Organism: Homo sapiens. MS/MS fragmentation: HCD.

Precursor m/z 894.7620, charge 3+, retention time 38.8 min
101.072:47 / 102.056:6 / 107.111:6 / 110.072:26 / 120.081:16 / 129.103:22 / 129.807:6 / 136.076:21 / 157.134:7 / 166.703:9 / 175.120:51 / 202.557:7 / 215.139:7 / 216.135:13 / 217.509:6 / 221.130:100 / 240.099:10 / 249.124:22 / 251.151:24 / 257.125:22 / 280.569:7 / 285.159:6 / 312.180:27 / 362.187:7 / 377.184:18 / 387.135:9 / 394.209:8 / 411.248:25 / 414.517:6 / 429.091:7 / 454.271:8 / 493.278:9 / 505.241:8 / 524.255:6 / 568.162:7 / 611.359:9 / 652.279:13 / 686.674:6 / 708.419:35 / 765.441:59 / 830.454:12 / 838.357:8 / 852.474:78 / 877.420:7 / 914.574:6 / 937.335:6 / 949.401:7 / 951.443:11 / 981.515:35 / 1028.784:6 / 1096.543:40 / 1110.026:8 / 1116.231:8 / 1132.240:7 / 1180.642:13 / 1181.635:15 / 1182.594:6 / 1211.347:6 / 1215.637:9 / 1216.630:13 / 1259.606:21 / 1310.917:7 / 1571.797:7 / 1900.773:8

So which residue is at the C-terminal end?
R = arginine.

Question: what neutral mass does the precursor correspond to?
Subtract 1.00728 from the m/z and multiply the result by 3: 2681.264 Da.

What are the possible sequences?
  TFQQM[+15.9949]WISKQEYDESGPSIVHR (very strong, 99%)

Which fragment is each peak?
101.072 = imm. Q | 102.056 = imm. E | 110.072 = imm. H | 120.081 = imm. F | 136.076 = imm. Y | 175.120 = y1 | 216.135 = int(SK) | 221.130 = a2 | 249.124 = b2 | 257.125 = int(QQ) | 312.180 = y2 | 377.184 = b3 | 411.248 = y3 | 505.241 = b4 | 611.359 = y5 | 652.279 = b5 | 708.419 = y6 | 765.441 = y7 | 838.357 = b6 | 852.474 = y8 | 951.443 = b7 | 981.515 = y9 | 1096.543 = y10 | 1259.606 = y11

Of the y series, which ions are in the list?
y1, y2, y3, y5, y6, y7, y8, y9, y10 and y11.